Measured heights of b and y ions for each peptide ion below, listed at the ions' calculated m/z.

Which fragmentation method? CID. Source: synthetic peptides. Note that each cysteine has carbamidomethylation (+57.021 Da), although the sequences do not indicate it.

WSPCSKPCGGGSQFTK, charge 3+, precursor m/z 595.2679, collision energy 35
755.842[1000] [y14++]
583.785[191] [y11++]
274.119[81] [b2]
519.737[77] [y10++]
627.301[63] [y12++]
799.359[44] [y15++]
707.316[41] [y13++]
819.345[17] [b15++]
531.202[15] [b4]
502.210[14] [b8++]
746.329[14] [b6]
781.384[12] [y8]
395.229[10] [y3]
559.231[10] [b10++]
768.822[9] [b14++]
618.234[9] [b5]
724.362[8] [y7]
1038.467[7] [y10]
391.196[7] [y8++]
523.287[6] [y4]
422.195[6] [b7++]
843.382[5] [b7]
941.415[4] [y9]
373.668[3] [b6++]
610.320[3] [y5]
631.258[3] [b12++]
695.287[2] [b13++]
248.160[2] [y2]
371.171[2] [b3]
305.663[2] [y5++]
1117.455[2] [b10]
198.118[2] [y3++]
334.174[2] [y6++]
362.685[1] [y7++]
1060.434[1] [b9]
1003.412[1] [b8]
1510.678[1] [y14]

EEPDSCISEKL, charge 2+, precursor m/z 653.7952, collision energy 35
524.753[1000] [y9++]
1048.498[198] [y9]
476.226[187] [y8++]
476.271[187] [y4]
260.197[54] [y2]
836.418[48] [y7]
749.386[43] [y6]
589.274[42] [y10++]
589.356[42] [y5]
259.092[40] [b2]
831.319[31] [b7]
1047.394[21] [b9]
389.239[18] [y3]
951.445[12] [y8]
588.248[10] [b10++]
918.351[9] [b8]
558.204[4] [b5]
718.235[4] [b6]
471.172[4] [b4]
1175.489[3] [b10]
375.197[1] [y6++]
356.145[1] [b3]
295.181[1] [y5++]
1177.541[1] [y10]

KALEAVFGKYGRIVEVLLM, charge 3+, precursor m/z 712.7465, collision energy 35
937.549[1000] [b17++]
994.091[530] [b18++]
881.007[297] [b16++]
944.556[75] [b9]
1004.569[72] [y18++]
831.472[69] [b15++]
766.951[61] [b14++]
263.142[43] [y2]
554.313[28] [b10++]
582.824[26] [b11++]
969.050[22] [y17++]
759.440[21] [b7]
612.372[20] [b6]
660.875[18] [b12++]
660.889[18] [y11++]
816.461[14] [b8]
816.490[14] [y7]
717.417[14] [b13++]
313.223[12] [b3]
376.226[11] [y3]
689.400[11] [y12++]
912.508[11] [y16++]
442.266[10] [b4]
604.337[9] [y5]
475.295[8] [y4]
513.303[7] [b5]
812.468[6] [y14++]
703.406[6] [y6]
1164.641[5] [b11]
847.987[5] [y15++]
1192.676[4] [y10]
515.310[3] [y9++]
762.934[3] [y13++]
1107.620[3] [b10]
472.782[3] [b9++]
1029.613[3] [y9]
972.591[2] [y8]
380.224[2] [b7++]
1377.792[1] [y12]
1320.742[1] [b12]
1320.771[1] [y11]
1433.826[1] [b13]
257.155[1] [b5++]
306.689[1] [b6++]
200.139[1] [b2]
1532.895[1] [b14]
1524.861[1] [y13]

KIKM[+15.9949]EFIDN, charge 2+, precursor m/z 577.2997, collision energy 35
511.273[1000] [b8++]
906.512[349] [b7]
453.760[209] [b7++]
793.428[157] [b6]
248.088[143] [y2]
1021.539[126] [b8]
1025.497[124] [y8]
912.413[118] [y7]
646.359[84] [b5]
517.317[60] [b4]
508.240[59] [y4]
242.186[56] [b2]
370.281[51] [b3]
513.252[48] [y8++]
784.318[48] [y6]
397.217[45] [b6++]
361.172[38] [y3]
637.283[23] [y5]
259.162[9] [b4++]

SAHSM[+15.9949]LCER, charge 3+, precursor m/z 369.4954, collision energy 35
464.192[1000] [y3]
175.119[934] [y1]
304.162[573] [y2]
322.147[352] [b6++]
530.203[298] [b5]
577.276[250] [y4]
474.705[199] [y7++]
289.142[189] [y4++]
466.684[174] [b8++]
510.223[174] [y8++]
402.162[159] [b7++]
232.600[123] [y3++]
265.605[119] [b5++]
643.287[82] [b6]
406.175[78] [y6++]
383.167[55] [b4]
159.076[49] [b2]
296.135[40] [b3]
192.087[11] [b4++]
148.571[10] [b3++]
724.312[4] [y5]
803.317[2] [b7]
811.344[1] [y6]

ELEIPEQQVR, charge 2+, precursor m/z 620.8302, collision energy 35
756.400[1000] [y6]
485.261[158] [b4]
372.177[127] [b3]
869.484[91] [y7]
378.704[76] [y6++]
243.134[38] [b2]
998.527[35] [y8]
435.246[31] [y7++]
499.767[26] [y8++]
402.246[15] [y3]
1066.542[14] [b9]
530.305[12] [y4]
274.187[7] [y2]
659.347[7] [y5]
967.473[6] [b8]
839.415[6] [b7]
556.309[5] [y9++]
582.313[5] [b5]
711.356[2] [b6]
175.119[1] [y1]

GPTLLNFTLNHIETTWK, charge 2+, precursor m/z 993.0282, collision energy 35
1242.648[1000] [y10]
1503.759[798] [y12]
1028.516[705] [y8]
1389.716[624] [y11]
1141.600[470] [y9]
914.473[466] [y7]
1450.769[442] [b13]
1321.726[427] [b12]
664.330[351] [y5]
777.414[310] [y6]
865.467[304] [y14++]
535.287[302] [y4]
1616.843[257] [y13]
1208.642[255] [b11]
915.991[240] [y15++]
1652.864[181] [b15]
752.383[172] [y12++]
1551.817[163] [b14]
957.540[138] [b9]
482.297[127] [b5]
743.409[109] [b7]
333.192[107] [y2]
434.240[100] [y3]
919.975[82] [b16++]
844.456[82] [b8]
725.888[75] [b13++]
596.340[57] [b6]
1071.583[49] [b10]
369.213[40] [b4]
1838.944[36] [b16]
695.362[29] [y11++]
1830.975[29] [y15]
1729.927[23] [y14]
661.367[11] [b12++]
571.304[6] [y9++]
514.762[1] [y8++]

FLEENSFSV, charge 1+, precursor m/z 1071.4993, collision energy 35
867.388[1000] [b7]
954.420[570] [b8]
720.320[367] [b6]
633.288[206] [b5]
811.347[195] [y7]
519.245[168] [b4]
682.304[150] [y6]
553.262[121] [y5]
390.202[66] [b3]
924.431[40] [y8]
352.187[12] [y3]
439.219[11] [y4]

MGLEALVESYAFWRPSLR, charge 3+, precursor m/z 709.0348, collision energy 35
755.894[1000] [y12++]
847.954[942] [y14++]
812.436[855] [y13++]
912.476[732] [y15++]
997.528[525] [y17++]
641.838[457] [y10++]
969.018[282] [y16++]
615.317[250] [b6]
598.322[234] [y9++]
919.451[160] [b16++]
628.389[136] [y5]
875.935[134] [b15++]
843.428[127] [b8]
481.272[125] [y7++]
827.408[118] [b14++]
975.993[109] [b17++]
814.468[107] [y6]
431.196[104] [b4]
930.460[95] [b9]
502.233[95] [b5]
961.537[89] [y7]
472.288[85] [y4]
516.791[83] [y8++]
288.203[76] [y2]
302.153[66] [b3]
407.738[49] [y6++]
714.385[47] [b7]
1093.523[42] [b10]
1164.561[28] [b11]
375.235[25] [y3]
1032.574[21] [y8]
1282.669[8] [y10]
1195.637[2] [y9]

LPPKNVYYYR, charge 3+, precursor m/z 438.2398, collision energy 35
551.788[1000] [y8++]
600.314[223] [y9++]
211.144[81] [b2]
501.246[78] [y3]
406.737[53] [b7++]
664.309[26] [y4]
325.205[16] [b6++]
338.182[14] [y2]
175.119[14] [y1]
332.658[14] [y4++]
649.403[11] [b6]
503.261[9] [y7++]
877.420[8] [y6]
382.192[8] [y5++]
251.126[7] [y3++]
488.269[6] [b8++]
550.335[5] [b5]
812.466[4] [b7]
569.800[3] [b9++]
308.197[3] [b3]
763.377[2] [y5]
218.650[1] [b4++]
1005.515[1] [y7]
975.530[1] [b8]

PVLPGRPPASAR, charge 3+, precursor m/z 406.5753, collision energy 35
454.757[1000] [y9++]
511.299[831] [y10++]
197.128[310] [b2]
310.213[247] [b3]
560.833[160] [y11++]
598.331[22] [y6]
377.720[14] [y7++]
175.119[7] [y1]
501.278[7] [y5]
299.669[4] [y6++]
522.303[4] [b11++]
464.287[3] [b5]
359.224[2] [b7++]
620.388[1] [b6]
443.269[1] [b9++]
251.143[1] [y5++]
246.156[1] [y2]
717.441[1] [b7]